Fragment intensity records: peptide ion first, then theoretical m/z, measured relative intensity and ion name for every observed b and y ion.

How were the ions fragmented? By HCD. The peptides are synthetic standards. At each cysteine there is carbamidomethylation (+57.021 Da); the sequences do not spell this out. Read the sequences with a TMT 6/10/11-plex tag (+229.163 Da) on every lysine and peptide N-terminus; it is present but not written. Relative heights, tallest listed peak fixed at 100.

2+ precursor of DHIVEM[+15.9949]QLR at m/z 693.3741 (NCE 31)
175.119: 47 = y1
288.203: 4 = y2
345.197: 100 = b1
347.708: 2 = b4²⁺
412.229: 9 = b5²⁺
416.262: 7 = y3
482.256: 42 = b2
485.747: 9 = b6²⁺
521.279: 5 = y8²⁺
549.776: 16 = b7²⁺
563.297: 13 = y4
595.340: 43 = b3
606.318: 5 = b8²⁺
692.340: 6 = y5
791.408: 17 = y6
823.451: 39 = b5
904.492: 9 = y7
970.487: 3 = b6
1041.551: 29 = y8
1098.545: 5 = b7

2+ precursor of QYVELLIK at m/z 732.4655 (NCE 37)
358.229: 87 = b1
376.276: 100 = y1
489.360: 56 = y2
521.292: 62 = b2
602.444: 46 = y3
620.361: 39 = b3
715.528: 28 = y4
749.403: 83 = b4
844.570: 37 = y5
862.487: 71 = b5
943.639: 24 = y6
975.571: 62 = b6
1088.655: 20 = b7
1106.702: 36 = y7

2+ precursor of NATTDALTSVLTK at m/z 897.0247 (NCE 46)
344.213: 76 = b1
376.276: 37 = y1
415.250: 41 = b2
477.323: 24 = y2
516.298: 25 = b3
590.407: 15 = y3
617.346: 10 = b4
689.476: 4 = y4
732.373: 100 = b5
776.508: 5 = y5
803.410: 38 = b6
877.556: 4 = y6
916.494: 13 = b7
1017.541: 5 = b8
1104.573: 2 = b9

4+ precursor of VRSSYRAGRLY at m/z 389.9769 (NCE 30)
182.081: 64 = y1
243.174: 40 = b2²⁺
286.690: 8 = b3²⁺
295.165: 8 = y2
326.861: 60 = b6³⁺
329.239: 44 = b1
330.206: 40 = b4²⁺
368.217: 20 = y6²⁺
410.223: 8 = y10³⁺
411.737: 56 = b5²⁺
421.581: 20 = b9³⁺
449.748: 44 = y7²⁺
451.266: 16 = y3
493.264: 88 = y8²⁺
508.288: 64 = y4
536.780: 100 = y9²⁺
553.817: 12 = b8²⁺
579.325: 72 = y5
614.831: 16 = y10²⁺

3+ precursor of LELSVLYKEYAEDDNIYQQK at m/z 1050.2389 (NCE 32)
343.254: 57 = b1
376.276: 75 = y1
472.297: 74 = b2
504.334: 68 = y2
585.381: 34 = b3
632.393: 52 = y3
672.413: 33 = b4
702.947: 58 = b8²⁺
767.468: 95 = b9²⁺
771.481: 40 = b5
795.456: 94 = y4
849.000: 63 = b10²⁺
908.540: 19 = y5
949.040: 43 = b12²⁺
1006.553: 88 = b13²⁺
1022.583: 78 = y6
1047.629: 14 = b7
1064.067: 100 = b14²⁺
1121.088: 49 = b15²⁺
1133.076: 23 = y14²⁺
1137.610: 43 = y7
1177.630: 37 = b16²⁺
1189.618: 22 = y15²⁺
1239.152: 10 = y16²⁺
1252.637: 20 = y8
1259.162: 21 = b17²⁺
1282.668: 22 = y17²⁺
1323.191: 13 = b18²⁺
1339.210: 15 = y18²⁺
1381.680: 16 = y9
1387.220: 10 = b19²⁺
1403.731: 14 = y19²⁺
1452.717: 14 = y10
1615.780: 11 = y11

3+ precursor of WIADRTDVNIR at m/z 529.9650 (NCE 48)
175.119: 100 = y1
288.203: 13 = y2
402.246: 12 = y3
416.250: 51 = b1
436.253: 4 = b5²⁺
437.249: 10 = y7²⁺
486.777: 2 = b6²⁺
501.314: 42 = y4
529.334: 23 = b2
544.290: 41 = b7²⁺
586.823: 2 = y10²⁺
593.825: 2 = b8²⁺
600.371: 8 = b3
616.341: 9 = y5
650.846: 4 = b9²⁺
715.398: 12 = b4
717.389: 10 = y6

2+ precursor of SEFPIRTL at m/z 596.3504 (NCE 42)
132.102: 5 = y1
233.150: 10 = y2
317.202: 14 = b1
389.251: 6 = y3
446.245: 63 = b2
480.279: 16 = b6²⁺
502.335: 2 = y4
530.803: 5 = b7²⁺
593.313: 100 = b3
599.388: 15 = y5
690.366: 11 = b4
746.456: 21 = y6
803.450: 12 = b5
875.499: 5 = y7

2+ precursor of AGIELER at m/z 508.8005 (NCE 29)
175.119: 100 = y1
301.207: 17 = b1
304.162: 4 = y2
358.229: 4 = b2
417.246: 45 = y3
471.313: 17 = b3
546.288: 4 = y4
600.355: 89 = b4
659.372: 4 = y5
713.440: 46 = b5
716.394: 21 = y6
842.482: 87 = b6

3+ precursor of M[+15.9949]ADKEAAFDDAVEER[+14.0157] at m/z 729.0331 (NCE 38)
189.135: 93 = y1
318.177: 100 = y2
377.206: 6 = b1
447.220: 3 = y3
460.767: 3 = b4²⁺
525.289: 9 = b5²⁺
546.288: 7 = y4
560.807: 10 = b6²⁺
563.270: 11 = b3
596.326: 10 = b7²⁺
617.325: 73 = y5
669.860: 4 = b8²⁺
727.374: 9 = b9²⁺
732.352: 43 = y6
784.887: 25 = b10²⁺
811.915: 68 = y12²⁺
820.406: 20 = b11²⁺
847.379: 12 = y7
869.428: 10 = y13²⁺
869.940: 14 = b12²⁺
904.947: 32 = y14²⁺
934.461: 9 = b13²⁺
994.448: 12 = y8
1065.485: 12 = y9
1136.522: 15 = y10
1265.564: 5 = y11

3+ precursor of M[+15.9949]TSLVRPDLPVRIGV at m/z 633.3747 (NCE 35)
467.273: 17 = b6²⁺
573.313: 67 = b8²⁺
629.855: 33 = b9²⁺
640.414: 50 = y6
710.935: 83 = y13²⁺
753.498: 100 = y7
761.459: 17 = y14²⁺
965.578: 33 = y9

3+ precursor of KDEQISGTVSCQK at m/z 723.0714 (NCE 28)
294.218: 3 = b1²⁺
332.686: 9 = y3²⁺
351.731: 64 = b2²⁺
376.202: 10 = y4²⁺
376.276: 32 = y1
416.252: 37 = b3²⁺
425.736: 6 = y5²⁺
476.260: 2 = y6²⁺
480.282: 71 = b4²⁺
504.334: 30 = y2
504.771: 3 = y7²⁺
536.824: 75 = b5²⁺
548.287: 6 = y8²⁺
580.340: 55 = b6²⁺
604.829: 4 = y9²⁺
608.851: 32 = b7²⁺
659.374: 85 = b8²⁺
664.365: 35 = y3
702.455: 4 = b2
708.909: 81 = b9²⁺
751.397: 100 = y4
752.425: 56 = b10²⁺
831.498: 4 = b3
832.440: 7 = b11²⁺
850.465: 20 = y5
896.469: 6 = b12²⁺
951.513: 7 = y6
959.556: 6 = b4
1008.535: 15 = y7
1072.640: 6 = b5
1095.567: 23 = y8
1159.672: 2 = b6
1216.694: 2 = b7
1317.741: 2 = b8
1416.810: 3 = b9
1465.752: 4 = y11

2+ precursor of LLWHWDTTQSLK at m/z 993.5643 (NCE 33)
343.254: 59 = b1
376.276: 60 = y1
456.338: 100 = b2
489.360: 18 = y2
576.392: 35 = y3
642.418: 69 = b3
672.859: 11 = y9²⁺
704.450: 11 = y4
765.899: 10 = y10²⁺
779.477: 59 = b4
906.546: 47 = y6
1021.573: 43 = y7
1080.583: 32 = b6
1207.652: 68 = y8
1344.711: 45 = y9
1530.790: 21 = y10

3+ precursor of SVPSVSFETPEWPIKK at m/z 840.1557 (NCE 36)
317.202: 44 = b1
367.270: 5 = y2²⁺
376.276: 83 = y1
416.271: 76 = b2
472.339: 52 = y4²⁺
565.379: 47 = y5²⁺
600.355: 18 = b4
629.900: 4 = y6²⁺
678.426: 58 = y7²⁺
699.424: 34 = b5
728.950: 14 = y8²⁺
733.534: 18 = y2
786.456: 45 = b6
793.471: 6 = y9²⁺
846.618: 6 = y3
910.522: 12 = y11²⁺
933.524: 16 = b7
943.670: 100 = y4
1052.098: 26 = y14²⁺
1062.567: 35 = b8
1072.096: 6 = b15²⁺
1129.750: 17 = y5
1163.615: 35 = b9
1258.792: 7 = y6
1355.845: 45 = y7
1389.710: 17 = b11
1456.893: 8 = y8